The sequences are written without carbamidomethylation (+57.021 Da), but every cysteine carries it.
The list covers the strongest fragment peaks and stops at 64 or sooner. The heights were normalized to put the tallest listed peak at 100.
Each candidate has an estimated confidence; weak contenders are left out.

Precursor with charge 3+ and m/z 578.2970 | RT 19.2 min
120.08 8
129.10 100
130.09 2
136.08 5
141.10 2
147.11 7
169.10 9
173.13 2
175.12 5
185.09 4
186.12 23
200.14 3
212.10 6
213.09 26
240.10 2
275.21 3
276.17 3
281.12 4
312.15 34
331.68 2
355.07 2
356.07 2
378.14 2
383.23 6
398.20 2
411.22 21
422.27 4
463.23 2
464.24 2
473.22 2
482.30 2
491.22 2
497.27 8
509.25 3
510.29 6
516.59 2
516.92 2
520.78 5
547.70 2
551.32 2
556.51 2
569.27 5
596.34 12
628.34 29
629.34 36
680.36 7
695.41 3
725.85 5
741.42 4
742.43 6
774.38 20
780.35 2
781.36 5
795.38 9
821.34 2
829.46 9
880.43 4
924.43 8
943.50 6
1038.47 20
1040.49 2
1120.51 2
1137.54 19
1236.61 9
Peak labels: 147.11 [y1], 275.21 [y2], 422.27 [y3], 551.32 [y4], 680.36 [y5], 795.38 [y6], 924.43 [y7], 1038.47 [y8], 1137.54 [y9], 569.27 [y9 2+], 1236.61 [y10], 725.85 [y12 2+], 774.38 [y13 2+], 516.59 [y13 3+], 186.12 [b2], 398.20 [b4], 497.27 [b5], 596.34 [b6], 695.41 [b7], 129.10 [y1-H2O], 130.09 [y1-NH3], 331.68 [y5-H2O 2+], 1120.51 [y9-NH3], 169.10 [b2-NH3], 312.15 [internal-PDV], 411.22 [internal-PDVV], 510.29 [internal-PDVVV], 120.08 [imm. F], 516.92 [y13 3+ M+1]
Rank 1: GKPDVVVNEDEEFKK, probability 99%
Modified residues: none; Chemical formula: C76H121N19O27; Calculated monoisotopic mass: 1731.8679 Da; Matched intensity: 64%; Bond coverage: 13 of 14; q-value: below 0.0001; Protein: acetyl-CoA C-acetyltransferase (NEZAVI_LOCUS11436, A0A9P0MTE5); Order taken from the database: G1-K2

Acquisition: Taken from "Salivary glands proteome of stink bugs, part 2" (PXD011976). The sample is from Nezara viridula. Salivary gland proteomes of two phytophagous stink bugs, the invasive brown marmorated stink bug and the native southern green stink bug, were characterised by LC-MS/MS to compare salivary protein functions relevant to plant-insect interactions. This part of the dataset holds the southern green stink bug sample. Sample details: material: salivary glands; sex and stage: mature female; extract: soluble protein extract, trypsin digest. Enzyme used for proteolysis: trypsin. Mass spectrometer: Q Exactive Plus.